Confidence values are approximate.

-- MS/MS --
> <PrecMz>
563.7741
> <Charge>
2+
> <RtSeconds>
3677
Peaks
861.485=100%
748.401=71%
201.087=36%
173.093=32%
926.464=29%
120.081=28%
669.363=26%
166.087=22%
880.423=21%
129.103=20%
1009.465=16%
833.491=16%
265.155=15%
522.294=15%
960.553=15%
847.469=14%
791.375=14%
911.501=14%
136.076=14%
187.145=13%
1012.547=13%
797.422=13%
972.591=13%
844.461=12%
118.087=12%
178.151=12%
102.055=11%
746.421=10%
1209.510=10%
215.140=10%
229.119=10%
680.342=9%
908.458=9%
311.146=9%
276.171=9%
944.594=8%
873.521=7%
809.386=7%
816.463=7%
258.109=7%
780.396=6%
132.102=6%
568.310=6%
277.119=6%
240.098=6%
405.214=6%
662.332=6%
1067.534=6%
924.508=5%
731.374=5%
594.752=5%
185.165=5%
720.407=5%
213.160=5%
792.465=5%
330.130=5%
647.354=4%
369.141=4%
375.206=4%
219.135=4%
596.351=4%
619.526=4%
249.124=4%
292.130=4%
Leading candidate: AEEQFKFEV (very strong, 99%)
Monoisotopic mass: 1125.5342 Da
Matched intensity: 32%
Bonds covered: 6 of 8
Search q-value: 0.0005
Protein's organism: Homo sapiens
Observed mass: 1125.534 Da
Order not fixed by the main ion series: A1-E2, K6-F7
Peak assignments:
y1 118.087
y4 522.294
y5 669.363
y6 797.422
y7 926.464
b2 201.087
b3 330.130
b7 880.423
b8 1009.465
y2-H2O 229.119
y6-NH3 780.396
y7-H2O 908.458
a2 173.093
KFE internal 405.214
imm E 102.055
imm F 120.081
Apparently also in the isolation window: ITNKYQLVF/2 at m/z 563.32, with y1 166.087, b2 215.140, y2 265.155, b6 748.401, b7 861.485, y7 911.501, b8 960.553, y8 1012.547

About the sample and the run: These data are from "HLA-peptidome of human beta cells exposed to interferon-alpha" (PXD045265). organism=Homo sapiens. Sample conditions: strain: ECN90 beta-cell line; material: pancreatic beta cells; treatment: interferon-alpha; fraction: odd HPLC fractions pool. No digest: the peptides were measured without adding a protease. Note that the instrument was Q Exactive HF.